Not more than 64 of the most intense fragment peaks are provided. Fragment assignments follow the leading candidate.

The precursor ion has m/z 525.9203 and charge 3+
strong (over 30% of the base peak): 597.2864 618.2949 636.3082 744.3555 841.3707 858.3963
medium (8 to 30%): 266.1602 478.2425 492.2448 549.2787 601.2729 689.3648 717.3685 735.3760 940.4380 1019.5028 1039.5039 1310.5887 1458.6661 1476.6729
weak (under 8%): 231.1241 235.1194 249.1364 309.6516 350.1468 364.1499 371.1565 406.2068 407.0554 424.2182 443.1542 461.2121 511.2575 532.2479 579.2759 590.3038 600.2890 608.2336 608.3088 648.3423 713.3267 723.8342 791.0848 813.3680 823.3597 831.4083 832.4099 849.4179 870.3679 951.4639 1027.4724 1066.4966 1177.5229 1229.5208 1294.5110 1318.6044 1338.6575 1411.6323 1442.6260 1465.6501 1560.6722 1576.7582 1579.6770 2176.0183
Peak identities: 597.29 y(5) | 744.36 y(6) | 841.37 y(7) | 940.44 y(8) | 1027.47 y(9) | 1310.59 y(12) | 266.16 b(2) | 478.24 b(4) | 549.28 b(5) | 636.31 b(6) | 735.38 b(7) | 1066.50 b(10) | 492.24 y(4)-H2O | 579.28 y(5)-H2O | 823.36 y(7)-H2O | 249.14 b(2)-NH3 | 461.21 b(4)-NH3 | 532.25 b(5)-NH3 | 618.29 b(6)-H2O | 309.65 b(6)-H2O^2 | 717.37 b(7)-H2O | 1177.52 b(11)-H2O | 1411.63 b(13)-H2O | 235.12 HP internal | 350.15 HPD internal | 364.15 FSE internal | 371.16 PDAS internal
Interpretation: KHPDASVN[-17.0265]FSEFSK
ID confidence: 75%
Measured neutral mass: 1574.739 Da

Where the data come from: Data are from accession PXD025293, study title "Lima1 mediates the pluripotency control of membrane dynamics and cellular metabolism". Sample origin: Mus musculus. Recorded for this sample: treatment: proximity-dependent biotinylation of Lima1 interactors; extract: anti-biotin antibody enrichment of biotinylated peptides. Enzyme used for proteolysis: trypsin. Spectra from timsTOF Pro. These are deconvoluted peaks, so an ion of higher charge, the precursor included, can appear at its 1+ m/z.